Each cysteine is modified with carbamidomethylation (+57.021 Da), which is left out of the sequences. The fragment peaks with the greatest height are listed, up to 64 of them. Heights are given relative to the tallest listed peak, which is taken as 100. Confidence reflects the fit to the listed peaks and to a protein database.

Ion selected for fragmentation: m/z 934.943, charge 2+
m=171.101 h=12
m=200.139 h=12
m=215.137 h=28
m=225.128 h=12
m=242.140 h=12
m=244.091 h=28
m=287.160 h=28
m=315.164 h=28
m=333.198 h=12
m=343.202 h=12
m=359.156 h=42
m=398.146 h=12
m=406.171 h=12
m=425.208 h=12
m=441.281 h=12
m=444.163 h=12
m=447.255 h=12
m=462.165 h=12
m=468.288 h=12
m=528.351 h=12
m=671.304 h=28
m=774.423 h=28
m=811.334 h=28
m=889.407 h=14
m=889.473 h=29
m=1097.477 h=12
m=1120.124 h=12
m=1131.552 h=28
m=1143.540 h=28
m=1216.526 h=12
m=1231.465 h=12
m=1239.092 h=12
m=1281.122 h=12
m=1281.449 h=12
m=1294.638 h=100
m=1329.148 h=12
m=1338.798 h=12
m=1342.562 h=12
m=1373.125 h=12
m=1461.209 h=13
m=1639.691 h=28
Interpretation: EMSNIYELDMPVSNVK
Probability correct: 0.90
Modified residues: none; Elemental formula: C80H129N19O28S2; Theoretical neutral mass: 1867.8696 Da; Backbone bonds with an ion: 5 of 15; Measured neutral mass: 1867.871 Da
What each peak is:
- internal-SNI, 315.164
- y3-NH3, 343.202
- b4-H2O, 444.163
- y4, 447.255
- b4, 462.165
- y7, 774.423
- y10, 1131.552
- y11, 1294.638

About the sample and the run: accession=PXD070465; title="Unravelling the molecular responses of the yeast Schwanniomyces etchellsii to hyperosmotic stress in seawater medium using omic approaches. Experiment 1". Sample conditions: organism: Schwanniomyces etchellsii; strain: CECT 11406; material: yeast cells. The digest was prepared with trypsin. Data were collected on TripleTOF 6600+.